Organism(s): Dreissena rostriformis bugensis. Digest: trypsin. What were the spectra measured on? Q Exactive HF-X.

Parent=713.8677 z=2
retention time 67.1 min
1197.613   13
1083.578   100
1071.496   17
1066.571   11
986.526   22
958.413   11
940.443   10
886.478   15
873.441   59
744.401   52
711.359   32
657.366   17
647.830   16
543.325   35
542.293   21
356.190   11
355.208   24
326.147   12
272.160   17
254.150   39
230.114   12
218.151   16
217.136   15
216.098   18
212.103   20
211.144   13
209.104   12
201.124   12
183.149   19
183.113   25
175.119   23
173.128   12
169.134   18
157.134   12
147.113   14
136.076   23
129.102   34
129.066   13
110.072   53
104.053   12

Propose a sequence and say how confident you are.
GATNPLESNPGTIR
Assignment confidence: 99%

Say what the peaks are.
y10 (1083.578) | y8 (873.441) | y7 (744.401) | GTI-18 internal (254.150) | y5 (543.325) | y1 (175.119) | y9 (986.526) | y10^2 (542.293) | b3-18 (212.103) | PL-28 internal (183.149) | TN internal (216.098) | GTI internal (272.160) | y6 (657.366) | y11 (1197.613) | PL internal (211.144) | b2 (129.066) | b3 (230.114) | b4-18 (326.147)

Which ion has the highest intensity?
That peak, m/z 1083.578, is y10: the last 10 residues (PLESNPGTIR), charge 1+.

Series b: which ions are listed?
b2 and b3.